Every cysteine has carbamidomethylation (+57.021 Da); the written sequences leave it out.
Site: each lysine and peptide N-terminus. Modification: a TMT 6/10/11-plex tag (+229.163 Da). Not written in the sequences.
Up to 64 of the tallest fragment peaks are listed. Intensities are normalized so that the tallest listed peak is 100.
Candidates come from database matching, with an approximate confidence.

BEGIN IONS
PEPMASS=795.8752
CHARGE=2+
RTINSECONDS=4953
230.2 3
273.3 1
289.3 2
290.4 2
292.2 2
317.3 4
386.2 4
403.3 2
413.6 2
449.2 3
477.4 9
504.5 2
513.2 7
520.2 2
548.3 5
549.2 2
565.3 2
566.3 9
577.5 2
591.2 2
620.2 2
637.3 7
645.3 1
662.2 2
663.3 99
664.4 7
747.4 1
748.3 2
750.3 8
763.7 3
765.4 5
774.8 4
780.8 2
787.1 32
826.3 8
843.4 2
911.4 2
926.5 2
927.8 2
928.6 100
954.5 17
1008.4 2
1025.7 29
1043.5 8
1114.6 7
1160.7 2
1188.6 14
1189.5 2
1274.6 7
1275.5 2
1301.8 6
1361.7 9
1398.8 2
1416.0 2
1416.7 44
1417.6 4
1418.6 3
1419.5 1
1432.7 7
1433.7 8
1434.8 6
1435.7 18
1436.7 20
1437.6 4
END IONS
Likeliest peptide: SCADYQAYLDR
Assignment confidence: 99%
Next best: n/a
PTMs: only the fixed ones | Chemical formula: C65[13C]4H104N17[15N]O23S | Calculated mass: 1589.7347 Da | Mass error: +0.7 ppm | Matched intensity: 76% | Backbone bonds with an ion: 10 of 10 | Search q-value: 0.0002 | Protein's organism: Paratrimastix pyriformis
Fragment assignments:
289.3: a1
317.3: b1
386.2: y3-NH3
403.3: y3
449.2: a2
477.4: b2
520.2: a3
566.3: y4
637.3: y5
663.3: b4
664.4: b4 isotope
748.3: y6-NH3
765.4: y6
787.1: prec-H2O^2+
826.3: b5
926.5: a6
928.6: y7
954.5: b6
1025.7: b7
1043.5: y8
1114.6: y9
1160.7: a8
1188.6: b8
1189.5: b8 isotope
1274.6: y10
1275.5: y10 isotope
1301.8: b9
1398.8: b10-H2O
1416.7: b10
1417.6: b10 isotope

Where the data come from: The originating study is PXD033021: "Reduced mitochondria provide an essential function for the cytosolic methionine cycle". The sample was prepared from Paratrimastix pyriformis. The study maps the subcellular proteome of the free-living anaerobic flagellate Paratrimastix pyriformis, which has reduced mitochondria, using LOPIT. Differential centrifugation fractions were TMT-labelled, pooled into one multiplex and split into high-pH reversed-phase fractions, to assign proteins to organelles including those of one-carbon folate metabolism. The sample: material: cells; tmt channels: differential centrifugation subcellular fractions (LOPIT). Digestion: trypsin. How were the spectra acquired? On Orbitrap Fusion, using CID. Fragments were measured at unit resolution, so match them within 0.5 m/z.